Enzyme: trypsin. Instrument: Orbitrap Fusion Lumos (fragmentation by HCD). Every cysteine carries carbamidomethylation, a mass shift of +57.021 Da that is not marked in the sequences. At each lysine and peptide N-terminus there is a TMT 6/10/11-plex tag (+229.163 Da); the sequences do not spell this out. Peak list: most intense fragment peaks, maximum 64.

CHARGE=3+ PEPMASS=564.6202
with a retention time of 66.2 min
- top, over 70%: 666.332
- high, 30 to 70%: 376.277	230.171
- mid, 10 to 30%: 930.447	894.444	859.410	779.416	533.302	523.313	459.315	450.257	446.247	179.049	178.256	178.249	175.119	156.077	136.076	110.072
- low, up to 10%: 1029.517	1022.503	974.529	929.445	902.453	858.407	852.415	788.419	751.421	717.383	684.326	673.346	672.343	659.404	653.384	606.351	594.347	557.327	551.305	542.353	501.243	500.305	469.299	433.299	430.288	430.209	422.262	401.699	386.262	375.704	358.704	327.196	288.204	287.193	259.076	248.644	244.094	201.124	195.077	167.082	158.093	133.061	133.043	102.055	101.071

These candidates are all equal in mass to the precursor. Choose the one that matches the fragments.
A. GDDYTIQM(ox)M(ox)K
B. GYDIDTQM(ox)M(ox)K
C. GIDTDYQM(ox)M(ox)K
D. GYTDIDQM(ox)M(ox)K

D
The counts of b and y ions that match are 5 for A, 6 for B, 5 for C and 9 for D.

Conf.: almost certain, 99%
Identified fragments:
666.332	b4
230.171	tag ion
376.277	y1
459.315	y2-CH4SO
894.444	b6
136.076	Y immonium
523.313	y2
779.416	b5
450.257	b2
287.193	b1
551.305	b3
606.351	y3-CH4SO
422.262	a2
101.071	Q immonium
1022.503	b7
751.421	a5